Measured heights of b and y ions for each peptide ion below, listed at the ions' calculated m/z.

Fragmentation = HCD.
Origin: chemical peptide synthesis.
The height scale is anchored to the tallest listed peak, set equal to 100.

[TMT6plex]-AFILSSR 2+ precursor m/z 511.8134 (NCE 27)
175.119=100% y1
301.207=48% b1
349.183=11% y3
448.276=35% b2
462.267=12% y4
561.360=51% b3
575.351=11% y5
674.444=85% b4
722.420=42% y6
761.476=51% b5
848.508=30% b6

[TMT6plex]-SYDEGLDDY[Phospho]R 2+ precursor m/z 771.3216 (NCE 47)
175.119=53% y1
317.202=24% b1
418.149=100% y2
480.266=7% b2
533.176=20% y3
595.292=37% b3
648.203=2% y4
724.335=10% b4
781.357=15% b5
818.308=4% y6
947.351=2% y7
1009.468=4% b7
1124.495=2% b8

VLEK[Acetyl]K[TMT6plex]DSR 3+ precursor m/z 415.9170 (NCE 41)
175.119=31% y1
213.160=6% b2
262.151=100% y2
367.722=4% y4(2+)
377.178=5% y3
452.774=13% y5(2+)
517.296=28% y6(2+)
573.838=13% y7(2+)

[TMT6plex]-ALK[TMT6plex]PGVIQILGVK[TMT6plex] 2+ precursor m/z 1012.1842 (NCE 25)
301.207=8% b1
376.276=42% y1
414.291=8% b2
532.366=25% y3
645.450=17% y4
771.549=100% b3
805.542=8% y11(2+)
824.550=17% b12(2+)
862.084=17% y12(2+)
999.676=8% y7
1024.692=8% b6
1137.776=8% b7
1252.819=92% y10
1378.919=8% b9
1492.003=17% b10
1648.093=17% b12

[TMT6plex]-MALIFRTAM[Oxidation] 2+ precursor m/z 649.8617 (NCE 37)
166.053=21% y1
237.090=5% y2
361.211=32% b1
432.248=32% b2
481.296=38% b6(2+)
531.820=17% b7(2+)
545.332=69% b3
567.339=30% b8(2+)
658.416=100% b4
754.392=5% y6
805.484=45% b5
867.476=5% y7
938.513=8% y8
1133.670=2% b8

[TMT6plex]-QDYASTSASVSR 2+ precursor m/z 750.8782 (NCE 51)
175.119=57% y1
262.151=13% y2
358.229=30% b1
361.219=4% y3
448.251=4% y4
473.256=100% b2
519.289=4% y5
606.321=4% y6
636.319=32% b3
707.368=25% y7
794.388=9% b5
865.437=1% y9
895.436=2% b6
982.468=1% b7
1028.501=1% y10

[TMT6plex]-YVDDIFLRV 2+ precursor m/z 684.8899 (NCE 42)
118.086=1% y1
274.187=10% y2
387.271=5% y3
393.234=36% b1
492.302=12% b2
534.340=6% y4
607.329=25% b3
626.350=2% b8(2+)
647.424=39% y5
722.356=100% b4
762.451=19% y6
835.440=31% b5
877.478=9% y7
976.546=5% y8
982.508=14% b6

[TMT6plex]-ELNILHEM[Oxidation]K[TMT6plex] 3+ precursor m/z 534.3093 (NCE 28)
359.213=9% b1
376.276=32% y1
395.210=100% y4(2+)
451.752=14% y5(2+)
472.297=9% b2
475.287=77% b6(2+)
508.294=5% y6(2+)
523.311=45% y2
539.808=59% b7(2+)
586.340=82% b3
613.326=5% b8(2+)
652.354=55% y3
699.424=86% b4
789.413=27% y4
812.508=77% b5

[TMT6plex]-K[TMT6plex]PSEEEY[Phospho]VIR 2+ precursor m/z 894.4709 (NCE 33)
175.119=36% y1
288.203=6% y2
387.271=2% y3
579.824=7% b6(2+)
587.428=100% b1
630.301=13% y4
701.339=12% b7(2+)
750.873=14% b8(2+)
759.344=8% y5
771.513=2% b3
807.415=13% b9(2+)
888.386=5% y6
900.555=8% b4
1029.598=6% b5
1158.641=5% b6
1201.514=53% y9
1401.670=2% b7
1500.739=4% b8
1613.823=7% b9

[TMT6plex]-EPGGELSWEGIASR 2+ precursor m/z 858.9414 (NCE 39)
175.119=26% y1
262.151=5% y2
333.188=7% y3
359.213=100% b1
446.272=3% y4
456.266=5% b2
503.294=42% y5
513.287=5% b3
570.308=4% b4
632.336=6% y6
679.839=2% y13(2+)
699.351=17% b5
812.435=8% b6
818.416=6% y7
899.467=12% b7
905.448=9% y8
1018.532=9% y9
1085.547=3% b8
1147.574=1% y10
1204.596=3% y11
1214.589=3% b9
1261.617=4% y12
1271.611=5% b10
1358.670=37% y13

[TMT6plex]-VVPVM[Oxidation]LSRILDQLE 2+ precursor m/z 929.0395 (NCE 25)
329.239=33% b1
428.307=67% b2
734.942=100% b11(2+)
855.513=33% b13(2+)

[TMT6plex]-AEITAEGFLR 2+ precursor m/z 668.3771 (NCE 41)
175.119=100% y1
288.203=5% y2
301.207=45% b1
311.171=2% y5(2+)
397.214=3% y7(2+)
430.250=40% b2
435.271=2% y3
492.293=33% y4
543.334=19% b3
621.336=4% y5
692.373=6% y6
715.419=21% b5
793.420=10% y7
844.461=18% b6
901.483=35% b7
906.504=13% y8
1035.547=9% y9
1048.551=7% b8
1161.635=11% b9